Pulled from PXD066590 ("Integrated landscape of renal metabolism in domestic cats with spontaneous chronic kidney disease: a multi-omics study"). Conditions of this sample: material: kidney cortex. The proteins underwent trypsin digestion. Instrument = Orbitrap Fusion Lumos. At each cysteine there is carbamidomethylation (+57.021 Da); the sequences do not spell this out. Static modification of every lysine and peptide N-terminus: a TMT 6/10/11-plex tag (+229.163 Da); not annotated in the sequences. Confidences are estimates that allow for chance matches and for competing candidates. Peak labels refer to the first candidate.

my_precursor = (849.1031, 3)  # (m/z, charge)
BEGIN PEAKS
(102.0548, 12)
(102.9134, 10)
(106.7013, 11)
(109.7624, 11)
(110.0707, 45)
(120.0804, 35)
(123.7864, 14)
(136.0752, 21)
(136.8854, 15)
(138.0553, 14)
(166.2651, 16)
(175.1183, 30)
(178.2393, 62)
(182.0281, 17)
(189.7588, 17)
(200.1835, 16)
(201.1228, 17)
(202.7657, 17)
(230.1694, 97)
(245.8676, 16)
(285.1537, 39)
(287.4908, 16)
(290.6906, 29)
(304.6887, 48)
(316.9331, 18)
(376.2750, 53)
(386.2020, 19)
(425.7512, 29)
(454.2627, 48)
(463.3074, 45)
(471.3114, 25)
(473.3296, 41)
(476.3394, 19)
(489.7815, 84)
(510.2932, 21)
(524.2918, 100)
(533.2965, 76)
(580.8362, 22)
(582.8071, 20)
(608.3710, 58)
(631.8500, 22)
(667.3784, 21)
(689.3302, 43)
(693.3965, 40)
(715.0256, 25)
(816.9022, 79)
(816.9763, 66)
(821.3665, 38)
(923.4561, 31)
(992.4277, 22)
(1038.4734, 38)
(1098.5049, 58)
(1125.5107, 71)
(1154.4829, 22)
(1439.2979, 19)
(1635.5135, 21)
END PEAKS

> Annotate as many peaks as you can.
| m/z | ion |
|---|---|
| 376.2750 | y1 |
| 463.3074 | y2 |
| 693.3965 | y4 |
| 923.4561 | y6 |
| 1038.4734 | y7 |
| 1125.5107 | y8 |
| 471.3114 | b2 |
| 608.3710 | b3 |
| 304.6887 | b3++ |
| 425.7512 | b5++ |
| 454.2627 | b6++ |
| 489.7815 | b7++ |
| 533.2965 | b8++ |
| 524.2918 | b8-H2O++ |
| 580.8362 | b9-H2O++ |
| 201.1228 | SL internal |
| 102.0548 | Imm-E |
| 110.0707 | Imm-H |
| 230.1694 | tag ion |

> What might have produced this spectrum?
QLHIEGASLELSDDDTESK (prob. 0.99)

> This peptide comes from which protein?
Myosin heavy chain 10 (MYH10, A0ABI7YZ31), residues 1985 to 2003.

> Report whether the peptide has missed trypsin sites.
Count: 0.

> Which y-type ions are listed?
y1, y2, y4, y6, y7 and y8.

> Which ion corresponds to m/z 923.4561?
The ion y6 gives the peak at m/z 923.4561; it corresponds to the last 6 residues (DDTESK), charge 1+.